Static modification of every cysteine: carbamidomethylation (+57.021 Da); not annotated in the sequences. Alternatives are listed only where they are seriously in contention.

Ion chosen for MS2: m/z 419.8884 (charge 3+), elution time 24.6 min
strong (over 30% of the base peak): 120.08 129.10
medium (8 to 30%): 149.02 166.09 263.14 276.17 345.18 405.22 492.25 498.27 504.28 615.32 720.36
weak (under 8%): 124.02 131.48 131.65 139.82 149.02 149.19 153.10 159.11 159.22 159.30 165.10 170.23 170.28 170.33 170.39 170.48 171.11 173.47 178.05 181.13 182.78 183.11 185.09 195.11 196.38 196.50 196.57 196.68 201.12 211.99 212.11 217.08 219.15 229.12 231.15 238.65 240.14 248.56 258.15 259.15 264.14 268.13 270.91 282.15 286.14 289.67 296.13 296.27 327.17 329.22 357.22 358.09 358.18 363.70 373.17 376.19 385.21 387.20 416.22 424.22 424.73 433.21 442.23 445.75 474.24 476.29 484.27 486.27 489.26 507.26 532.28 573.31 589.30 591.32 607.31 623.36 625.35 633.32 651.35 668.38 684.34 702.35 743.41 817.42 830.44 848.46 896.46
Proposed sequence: FKEVFKESPF (near certain, 99%)
Elemental formula: C62H88N12O16
Calculated monoisotopic mass: 1256.6441 Da
Matched intensity: 45%
Bond coverage: 6 of 9
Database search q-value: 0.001
From protein: Putative ribokinase RbsK (rbsK, Q1PYW4)
Residues: 307-316
Neutral mass: 1256.643 Da
Order not fixed by the main ion series: F1-K2, K6-S8
Matched peaks: y1 at 166.09, y2 at 263.14, y5 at 607.31, b2 at 276.17, b3 at 405.22, b4 at 504.28, b5 at 651.35, b8^2 at 498.27, y5-H2O at 589.30, b2-NH3 at 259.15, b3-H2O at 387.20, b4-H2O at 486.27, b7-H2O^2 at 445.75, b8-H2O^2 at 489.26, a4 at 476.29, a5 at 623.36, int(KES-H2O) at 327.17, int(KES) at 345.18, int(KEV) at 357.22, int(EVF-H2O) at 358.18, int(EVF) at 376.19, int(KESP) at 442.23, int(FKES) at 492.25, imm. F at 120.08

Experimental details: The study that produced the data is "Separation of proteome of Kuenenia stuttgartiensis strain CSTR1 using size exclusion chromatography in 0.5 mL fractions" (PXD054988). The sample was obtained from Candidatus Kuenenia stuttgartensis. Cell extract of the anammox bacterium Kuenenia stuttgartiensis strain CSTR1 was separated by size exclusion chromatography into 0.5 mL fractions. Each fraction and the crude extract were analysed by shotgun proteomics to map protein elution profiles. Recorded for this sample: run type: fraction series; strain: CSTR1; material: cell extract; extract: size exclusion fraction F17 (0.5 mL); fraction: F17. Digestion of the proteins employed trypsin. The peptide ions were fragmented by HCD; the mass spectrometer was Orbitrap Fusion.